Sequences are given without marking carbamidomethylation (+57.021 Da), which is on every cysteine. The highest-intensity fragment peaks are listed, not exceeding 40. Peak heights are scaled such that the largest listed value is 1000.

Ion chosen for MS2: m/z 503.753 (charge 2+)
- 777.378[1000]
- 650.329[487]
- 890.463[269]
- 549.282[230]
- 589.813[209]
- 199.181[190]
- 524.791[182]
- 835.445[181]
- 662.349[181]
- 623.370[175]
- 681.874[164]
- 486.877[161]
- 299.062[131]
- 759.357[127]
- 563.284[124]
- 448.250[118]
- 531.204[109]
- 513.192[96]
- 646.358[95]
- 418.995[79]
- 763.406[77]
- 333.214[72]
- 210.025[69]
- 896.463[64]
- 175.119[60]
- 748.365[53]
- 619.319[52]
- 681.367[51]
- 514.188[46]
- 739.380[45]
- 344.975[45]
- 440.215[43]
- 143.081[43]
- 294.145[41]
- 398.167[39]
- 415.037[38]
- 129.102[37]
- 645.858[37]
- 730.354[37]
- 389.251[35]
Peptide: ENITCLTR (prob. 99%)
Mods: only the fixed ones | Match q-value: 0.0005 | Observed mass: 1005.491 Da
Fragment matches:
m/z 175.119: y_1
m/z 389.251: y_3
m/z 440.215: b_4-H2O
m/z 549.282: y_4
m/z 650.329: y_5
m/z 763.406: y_6

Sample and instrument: Taxon: Chlamydomonas reinhardtii. Lipid droplets were isolated from nitrogen-starved Chlamydomonas reinhardtii wild type and two abhd1 insertional knockout mutants. Label-free proteomics compares the LD protein composition between the mutants and wild type, with three replicates each. Experimental condition: material: isolated lipid droplets; treatment: nitrogen starvation; genotype: abhd1-2 knockout. Proteolysis was carried out with trypsin. Which instrument? Q Exactive HF.